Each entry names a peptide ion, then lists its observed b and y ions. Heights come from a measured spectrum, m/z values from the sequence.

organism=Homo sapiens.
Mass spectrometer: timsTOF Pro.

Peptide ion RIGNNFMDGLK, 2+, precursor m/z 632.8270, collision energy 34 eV
317.218 | 44% y3
441.257 | 87% b4
555.300 | 31% b5
702.368 | 38% b6
710.354 | 83% y6
948.436 | 100% b8
995.461 | 82% y9
1005.457 | 90% b9
1118.541 | 59% b10

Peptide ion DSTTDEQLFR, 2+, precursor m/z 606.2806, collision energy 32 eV
322.187 | 100% y2
435.271 | 20% y3
520.189 | 33% b5
563.330 | 83% y4
649.231 | 44% b6
692.373 | 40% y5
807.400 | 88% y6
890.374 | 37% b8
908.447 | 60% y7
1009.495 | 34% y8
1096.527 | 24% y9

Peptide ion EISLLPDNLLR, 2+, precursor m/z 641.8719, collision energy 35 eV
330.166 | 35% b3
443.250 | 24% b4
515.330 | 22% y4
556.334 | 30% b5
630.357 | 58% y5
727.410 | 100% y6
840.494 | 26% y7
953.578 | 47% y8
1040.610 | 38% y9

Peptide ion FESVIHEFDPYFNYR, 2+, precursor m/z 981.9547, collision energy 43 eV
338.182 | 100% y2
364.150 | 38% b3
452.225 | 80% y3
463.219 | 67% b4
576.303 | 37% b5
599.294 | 52% y4
713.362 | 75% b6
762.357 | 43% y5
842.404 | 83% b7
859.410 | 80% y6
974.437 | 45% y7
989.473 | 60% b8
1104.500 | 48% b9
1121.505 | 66% y8
1201.552 | 34% b10
1250.548 | 58% y9
1387.607 | 52% y10
1500.691 | 23% y11

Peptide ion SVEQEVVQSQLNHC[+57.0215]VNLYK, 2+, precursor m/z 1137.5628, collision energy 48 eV
573.251 | 100% b5
672.320 | 77% b6
771.388 | 23% b7
796.402 | 68% y6
1602.806 | 43% y13

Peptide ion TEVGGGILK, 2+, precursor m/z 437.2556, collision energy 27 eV
260.197 | 56% y2
430.302 | 39% y4
487.324 | 39% y5
501.230 | 49% b6
544.345 | 100% y6
643.414 | 82% y7
772.456 | 39% y8

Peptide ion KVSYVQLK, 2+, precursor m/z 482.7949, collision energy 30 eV
315.203 | 46% b3
388.255 | 71% y3
487.324 | 41% y4
577.334 | 14% b5
650.387 | 94% y5
737.419 | 100% y6
836.488 | 92% y7

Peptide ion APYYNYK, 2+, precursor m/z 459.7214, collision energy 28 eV
310.176 | 100% y2
424.219 | 59% y3
587.282 | 77% y4
609.267 | 72% b5
750.346 | 87% y5
847.398 | 94% y6